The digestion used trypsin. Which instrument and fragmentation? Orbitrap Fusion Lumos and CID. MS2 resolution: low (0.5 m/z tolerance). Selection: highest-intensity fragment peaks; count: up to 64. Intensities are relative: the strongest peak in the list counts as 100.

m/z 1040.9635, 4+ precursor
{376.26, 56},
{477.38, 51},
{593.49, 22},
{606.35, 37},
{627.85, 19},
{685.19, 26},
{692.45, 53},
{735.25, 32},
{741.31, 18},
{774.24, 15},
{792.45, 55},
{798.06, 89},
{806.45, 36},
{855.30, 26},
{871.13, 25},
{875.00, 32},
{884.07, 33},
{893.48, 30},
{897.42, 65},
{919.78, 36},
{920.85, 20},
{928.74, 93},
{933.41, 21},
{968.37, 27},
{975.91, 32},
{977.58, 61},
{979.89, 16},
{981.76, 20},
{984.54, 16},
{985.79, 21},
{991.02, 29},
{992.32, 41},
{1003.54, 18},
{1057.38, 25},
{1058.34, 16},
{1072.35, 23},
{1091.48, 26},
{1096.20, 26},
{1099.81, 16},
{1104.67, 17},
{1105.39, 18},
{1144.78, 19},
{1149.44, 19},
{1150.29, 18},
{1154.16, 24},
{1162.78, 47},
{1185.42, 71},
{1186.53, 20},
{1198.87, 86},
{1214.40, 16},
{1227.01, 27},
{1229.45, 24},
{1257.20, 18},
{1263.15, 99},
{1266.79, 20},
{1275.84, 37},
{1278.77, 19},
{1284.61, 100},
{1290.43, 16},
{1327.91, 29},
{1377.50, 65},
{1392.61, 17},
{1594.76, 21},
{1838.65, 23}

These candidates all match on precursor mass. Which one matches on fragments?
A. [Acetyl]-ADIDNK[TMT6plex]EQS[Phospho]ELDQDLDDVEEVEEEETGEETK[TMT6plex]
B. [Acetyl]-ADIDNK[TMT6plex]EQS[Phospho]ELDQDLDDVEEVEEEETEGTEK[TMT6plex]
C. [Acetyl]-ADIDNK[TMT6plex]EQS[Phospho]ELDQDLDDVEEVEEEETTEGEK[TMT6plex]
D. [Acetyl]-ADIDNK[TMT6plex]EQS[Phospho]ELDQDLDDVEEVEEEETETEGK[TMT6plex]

[Acetyl]-ADIDNK[TMT6plex]EQS[Phospho]ELDQDLDDVEEVEEEETGEETK[TMT6plex], labeled A.

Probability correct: 99%
Peak annotations: 376.26 = y1, 477.38 = y2, 593.49 = b8 2+, 606.35 = y3, 627.85 = b9-H3PO4 2+, 692.45 = b10-H3PO4 2+, 735.25 = y4, 741.31 = b10 2+, 792.45 = y5, 798.06 = b11 2+, 806.45 = b12-H3PO4 2+, 855.30 = b12 2+, 884.07 = y13 2+, 893.48 = y6, 919.78 = b13 2+, 933.41 = y14 2+, 984.54 = b15-H3PO4 2+, 991.02 = y15 2+, 1057.38 = b7, 1058.34 = b7 iso1, 1096.20 = y17-H2O 2+, 1099.81 = b17-H3PO4 2+, 1105.39 = y17 2+, 1162.78 = y18 2+, 1227.01 = y19 2+, 1327.91 = b21-H3PO4 2+, 1392.61 = y10-NH3 or b22-H3PO4 2+, 1594.76 = b11